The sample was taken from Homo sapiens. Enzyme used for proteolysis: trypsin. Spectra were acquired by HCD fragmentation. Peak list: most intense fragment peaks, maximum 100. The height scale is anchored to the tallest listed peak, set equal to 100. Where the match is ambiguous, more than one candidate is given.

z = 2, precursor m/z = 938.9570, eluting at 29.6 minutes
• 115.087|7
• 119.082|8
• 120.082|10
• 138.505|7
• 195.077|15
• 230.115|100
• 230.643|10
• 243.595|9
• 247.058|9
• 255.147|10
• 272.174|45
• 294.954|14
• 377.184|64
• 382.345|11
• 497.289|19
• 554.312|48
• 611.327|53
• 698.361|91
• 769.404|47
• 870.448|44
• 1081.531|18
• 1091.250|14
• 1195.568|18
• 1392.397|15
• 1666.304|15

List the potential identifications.
TQFLQNM[Oxidation]QTASGGPQPR (99%)

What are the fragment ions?
y2	272.174
y4	497.289
y5	554.312
y6	611.327
y7	698.361
y8	769.404
y9	870.448
b2	230.115
b3	377.184
y2-NH3	255.147
immonium F	120.082

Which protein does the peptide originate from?
Tubulin epsilon and delta complex protein 2 (TEDC2, Q7L2K0), residues 241 to 257.

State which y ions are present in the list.
y2, y4, y5, y6, y7, y8 and y9.

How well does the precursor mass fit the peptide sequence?
The deviation from the calculated m/z of 938.9521 is +5.2 ppm.

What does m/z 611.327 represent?
The peak at m/z 611.327 is y6: the last 6 residues (GGPQPR), charge 1+.